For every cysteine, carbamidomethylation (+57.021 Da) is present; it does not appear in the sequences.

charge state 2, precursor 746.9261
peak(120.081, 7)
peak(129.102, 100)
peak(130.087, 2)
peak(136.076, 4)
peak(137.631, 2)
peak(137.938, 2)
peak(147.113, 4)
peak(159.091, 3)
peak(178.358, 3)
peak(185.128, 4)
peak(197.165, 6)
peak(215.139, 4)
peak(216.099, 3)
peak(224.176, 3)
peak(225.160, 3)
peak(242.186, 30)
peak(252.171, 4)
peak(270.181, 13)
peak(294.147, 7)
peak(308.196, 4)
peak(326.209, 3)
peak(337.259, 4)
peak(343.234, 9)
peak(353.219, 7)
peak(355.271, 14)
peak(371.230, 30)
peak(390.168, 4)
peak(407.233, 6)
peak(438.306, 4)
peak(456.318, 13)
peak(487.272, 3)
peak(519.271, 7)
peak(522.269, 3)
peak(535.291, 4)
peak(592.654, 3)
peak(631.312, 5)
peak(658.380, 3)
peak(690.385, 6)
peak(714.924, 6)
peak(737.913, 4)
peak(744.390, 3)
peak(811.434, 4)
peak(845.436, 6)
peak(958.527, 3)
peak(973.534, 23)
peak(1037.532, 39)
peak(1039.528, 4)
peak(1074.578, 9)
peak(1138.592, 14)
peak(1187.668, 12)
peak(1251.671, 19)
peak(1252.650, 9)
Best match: LKLTPEYLQLM(ox)K (high)
Calculated mass: 1491.8371 Da
Mass error: +0.4 ppm
Intensity explained: 75%
Cleavages seen: 9 of 11
Organism: Homo sapiens
Observed mass: 1491.838 Da
Order taken from the database: P5-E6, Y7-L8
Peak annotations:
129.102 y1-H2O
130.087 y1-NH3
136.076 imm Y
147.113 y1
224.176 b2-H2O
225.160 b2-NH3
242.186 b2
294.147 y2
337.259 b3-H2O
343.234 y3-CH4SO
355.271 b3
390.168 internal-PEY
407.233 y3
438.306 b4-H2O
456.318 b4
487.272 y8-CH4SO++
519.271 y8++
535.291 y4
631.312 internal-PEYLQ
658.380 y11-CH4SO++
690.385 y11++
714.924 precursor-CH4SO++
737.913 precursor-H2O++
744.390 internal-PEYLQL
811.434 y6
973.534 y8-CH4SO
1037.532 y8
1074.578 y9-CH4SO
1138.592 y9
1187.668 y10-CH4SO
1251.671 y10

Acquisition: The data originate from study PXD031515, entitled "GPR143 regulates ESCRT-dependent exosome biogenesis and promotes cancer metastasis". Taxonomy: Homo sapiens. The mass spectrometer used for acquisition was Q Exactive.